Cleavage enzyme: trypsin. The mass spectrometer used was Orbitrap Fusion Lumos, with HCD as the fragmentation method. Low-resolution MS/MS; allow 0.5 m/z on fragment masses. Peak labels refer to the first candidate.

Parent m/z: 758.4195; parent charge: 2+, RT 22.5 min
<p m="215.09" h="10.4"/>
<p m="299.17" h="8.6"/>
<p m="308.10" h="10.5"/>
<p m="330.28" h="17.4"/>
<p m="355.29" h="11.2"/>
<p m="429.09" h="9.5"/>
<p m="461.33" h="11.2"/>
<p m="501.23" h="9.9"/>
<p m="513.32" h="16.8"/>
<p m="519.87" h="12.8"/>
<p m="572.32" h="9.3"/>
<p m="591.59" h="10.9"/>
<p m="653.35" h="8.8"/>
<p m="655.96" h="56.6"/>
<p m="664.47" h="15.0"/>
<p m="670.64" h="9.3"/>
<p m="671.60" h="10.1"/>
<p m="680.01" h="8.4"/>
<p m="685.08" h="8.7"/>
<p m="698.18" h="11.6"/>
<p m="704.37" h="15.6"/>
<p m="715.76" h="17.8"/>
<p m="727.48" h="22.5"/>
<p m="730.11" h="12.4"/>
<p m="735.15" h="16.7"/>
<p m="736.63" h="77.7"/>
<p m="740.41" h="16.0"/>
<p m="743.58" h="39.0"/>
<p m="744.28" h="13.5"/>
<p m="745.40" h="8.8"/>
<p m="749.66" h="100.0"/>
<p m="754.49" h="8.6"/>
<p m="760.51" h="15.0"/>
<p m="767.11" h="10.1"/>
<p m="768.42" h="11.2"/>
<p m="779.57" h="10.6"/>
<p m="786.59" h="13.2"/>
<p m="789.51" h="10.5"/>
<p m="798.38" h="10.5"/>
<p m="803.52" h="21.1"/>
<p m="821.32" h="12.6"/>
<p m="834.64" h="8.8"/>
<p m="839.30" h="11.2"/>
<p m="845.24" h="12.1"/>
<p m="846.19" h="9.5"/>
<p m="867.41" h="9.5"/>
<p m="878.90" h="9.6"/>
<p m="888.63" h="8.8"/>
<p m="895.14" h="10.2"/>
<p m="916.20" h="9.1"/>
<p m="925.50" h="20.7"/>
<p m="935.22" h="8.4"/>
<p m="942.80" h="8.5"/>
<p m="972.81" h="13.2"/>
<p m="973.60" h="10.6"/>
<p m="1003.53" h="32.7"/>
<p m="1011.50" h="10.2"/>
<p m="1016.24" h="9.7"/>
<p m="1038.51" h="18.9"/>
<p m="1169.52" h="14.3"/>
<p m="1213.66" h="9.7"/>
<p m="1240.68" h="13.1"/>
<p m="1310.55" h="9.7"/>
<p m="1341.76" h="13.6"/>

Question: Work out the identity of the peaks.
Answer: 704.37 y6 | 803.52 y7 | 1003.53 y9 | 664.47 y12²⁺ | 513.32 b5 | 925.50 b9 | 1038.51 b10 | 1169.52 b11 | 1240.68 b12 | 1341.76 b13 | 1213.66 y11-NH3 | 749.66 precursor-H2O²⁺

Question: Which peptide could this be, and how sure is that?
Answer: STPARAEVIIMATR 99%